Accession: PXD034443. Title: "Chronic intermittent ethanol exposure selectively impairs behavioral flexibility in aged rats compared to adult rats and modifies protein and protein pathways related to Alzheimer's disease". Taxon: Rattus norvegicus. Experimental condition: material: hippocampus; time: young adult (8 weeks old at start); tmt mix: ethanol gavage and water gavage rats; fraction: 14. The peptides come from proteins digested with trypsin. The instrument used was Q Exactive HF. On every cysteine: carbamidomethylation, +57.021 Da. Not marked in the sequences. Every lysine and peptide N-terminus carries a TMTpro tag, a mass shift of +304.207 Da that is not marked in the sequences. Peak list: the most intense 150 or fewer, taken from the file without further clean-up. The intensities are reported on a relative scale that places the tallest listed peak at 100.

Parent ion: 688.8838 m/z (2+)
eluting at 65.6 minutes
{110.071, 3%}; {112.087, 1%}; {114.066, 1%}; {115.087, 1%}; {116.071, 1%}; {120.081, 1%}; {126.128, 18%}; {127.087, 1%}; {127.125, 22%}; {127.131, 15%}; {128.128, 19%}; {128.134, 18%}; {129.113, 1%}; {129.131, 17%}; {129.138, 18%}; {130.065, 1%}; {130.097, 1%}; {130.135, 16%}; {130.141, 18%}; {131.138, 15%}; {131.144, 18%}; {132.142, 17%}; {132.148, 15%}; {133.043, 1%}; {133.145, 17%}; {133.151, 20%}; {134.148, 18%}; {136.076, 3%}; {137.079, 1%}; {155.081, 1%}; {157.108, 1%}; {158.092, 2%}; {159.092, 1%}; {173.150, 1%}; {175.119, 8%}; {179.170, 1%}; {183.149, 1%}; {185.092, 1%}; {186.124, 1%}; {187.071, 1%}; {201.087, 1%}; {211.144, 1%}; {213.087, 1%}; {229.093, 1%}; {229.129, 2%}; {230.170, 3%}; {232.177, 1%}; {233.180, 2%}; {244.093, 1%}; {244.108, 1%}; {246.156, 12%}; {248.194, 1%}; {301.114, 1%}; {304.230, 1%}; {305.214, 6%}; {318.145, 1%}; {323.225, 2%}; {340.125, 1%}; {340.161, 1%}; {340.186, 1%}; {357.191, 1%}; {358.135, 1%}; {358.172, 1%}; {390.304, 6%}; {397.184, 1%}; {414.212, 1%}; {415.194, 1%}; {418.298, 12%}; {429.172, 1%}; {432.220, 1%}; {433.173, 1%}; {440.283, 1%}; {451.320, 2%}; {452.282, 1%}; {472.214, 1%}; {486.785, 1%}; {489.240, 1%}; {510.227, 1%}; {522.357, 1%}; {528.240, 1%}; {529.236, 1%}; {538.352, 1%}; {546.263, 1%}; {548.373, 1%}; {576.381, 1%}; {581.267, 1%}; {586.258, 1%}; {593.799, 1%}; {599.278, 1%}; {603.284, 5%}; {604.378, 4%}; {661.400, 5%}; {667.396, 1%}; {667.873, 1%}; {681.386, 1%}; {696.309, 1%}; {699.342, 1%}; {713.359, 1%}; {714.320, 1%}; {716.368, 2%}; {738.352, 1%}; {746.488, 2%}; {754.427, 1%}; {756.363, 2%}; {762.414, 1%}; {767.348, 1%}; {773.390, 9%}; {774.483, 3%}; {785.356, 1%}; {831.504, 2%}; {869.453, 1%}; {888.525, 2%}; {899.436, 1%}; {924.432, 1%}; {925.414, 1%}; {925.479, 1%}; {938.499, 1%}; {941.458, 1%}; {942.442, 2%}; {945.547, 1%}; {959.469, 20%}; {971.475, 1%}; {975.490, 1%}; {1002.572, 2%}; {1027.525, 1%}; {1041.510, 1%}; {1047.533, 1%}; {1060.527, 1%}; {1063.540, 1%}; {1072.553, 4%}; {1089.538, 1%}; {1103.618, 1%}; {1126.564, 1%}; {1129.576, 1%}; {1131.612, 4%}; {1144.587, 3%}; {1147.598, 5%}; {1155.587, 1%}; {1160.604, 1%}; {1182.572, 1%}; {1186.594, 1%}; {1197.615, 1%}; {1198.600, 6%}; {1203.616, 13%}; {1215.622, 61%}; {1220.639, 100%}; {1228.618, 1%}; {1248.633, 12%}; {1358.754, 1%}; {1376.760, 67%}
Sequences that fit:
1. LWGLGGGGEAR (99%)
PTMs: only the fixed ones
Elemental formula: C55[13C]7H98N16[15N]2O17
Calculated monoisotopic mass: 1375.7533 Da
Precursor mass error: -0.2 ppm
Intensity explained: 64%
Backbone bonds with an ion: 10 of 10
Observed mass: 1375.753 Da
Residues the ladder does not order: none
Assignments: 175.119 = y1 | 246.156 = y2 | 432.220 = y4 | 489.240 = y5 | 546.263 = y6 | 603.284 = y7 | 716.368 = y8 | 773.390 = y9 | 959.469 = y10 | 418.298 = b1 | 604.378 = b2 | 661.400 = b3 | 774.483 = b4 | 831.504 = b5 | 888.525 = b6 | 945.547 = b7 | 1002.572 = b8 | 1131.612 = b9 | 157.108 = y1-H2O | 158.092 = y1-NH3 | 229.129 = y2-NH3 | 357.191 = y3-H2O | 358.172 = y3-NH3 | 414.212 = y4-H2O | 415.194 = y4-NH3 | 472.214 = y5-NH3 | 529.236 = y6-NH3 | 586.258 = y7-NH3 | 699.342 = y8-NH3 | 756.363 = y9-NH3 | 941.458 = y10-H2O | 942.442 = y10-NH3 | 390.304 = a1 | 576.381 = a2 | 746.488 = a4 | 1103.618 = a9 | 1376.760 = precursor | 229.093 = int GGGG | 244.093 = int GGE | 301.114 = int GGGE | 112.087 = imm(R-NH3) | 129.113 = imm(R) | 159.092 = imm(W) | 305.214 = whole tag | 126.128 = tag reporter | 127.125 = tag reporter | 127.131 = tag reporter | 128.128 = tag reporter | 128.134 = tag reporter | 129.131 = tag reporter | 129.138 = tag reporter | 130.135 = tag reporter | 130.141 = tag reporter | 131.138 = tag reporter | 131.144 = tag reporter | 132.142 = tag reporter | 132.148 = tag reporter | 133.145 = tag reporter | 133.151 = tag reporter | 134.148 = tag reporter